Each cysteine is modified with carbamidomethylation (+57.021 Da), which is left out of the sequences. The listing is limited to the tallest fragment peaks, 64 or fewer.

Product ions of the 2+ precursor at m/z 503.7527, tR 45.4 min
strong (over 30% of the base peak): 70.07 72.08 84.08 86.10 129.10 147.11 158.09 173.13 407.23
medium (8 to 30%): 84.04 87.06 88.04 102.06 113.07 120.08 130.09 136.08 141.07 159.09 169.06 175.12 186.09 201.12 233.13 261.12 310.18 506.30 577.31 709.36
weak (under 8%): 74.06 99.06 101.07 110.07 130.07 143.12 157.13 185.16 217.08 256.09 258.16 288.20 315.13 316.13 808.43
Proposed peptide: NAEWVPYK - 99%
Mods: none
Formula: C48H67N11O13
Mass error: -1.1 ppm
Matched intensity: 64%
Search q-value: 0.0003
Precursor neutral mass: 1005.491 Da
Residues whose order the peaks leave open: N1-A2
Identified fragments: imm. P 70.07, imm. V 72.08, imm. E-H2O 84.04, imm. K-NH3 84.08, a1 87.06, imm. E 102.06, y1-H2O 129.10, y1-NH3 130.09, imm. Y 136.08, y1 147.11, a2 158.09, imm. W 159.09, b2-NH3 169.06, b2 186.09, int(PY-CO) 233.13, int(PY) 261.12, y2 310.18, b3 315.13, int(EW) 316.13, y3 407.23, y4 506.30

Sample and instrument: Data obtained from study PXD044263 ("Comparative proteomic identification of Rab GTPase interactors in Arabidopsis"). In terms of species, the sample is from Arabidopsis thaliana. Conditions of this sample: strain: Col-0; material: roots; treatment: naphthyl acetic acid; dose: 5 µM; time: 3 days after treatment (17 days growth); medium: 0.3x Murashige and Skoog, 1% sucrose, liquid; extract: anti-GFP co-immunoprecipitation of crosslinked microsomes. Enzymatic digestion was performed using trypsin. Acquired on Q Exactive.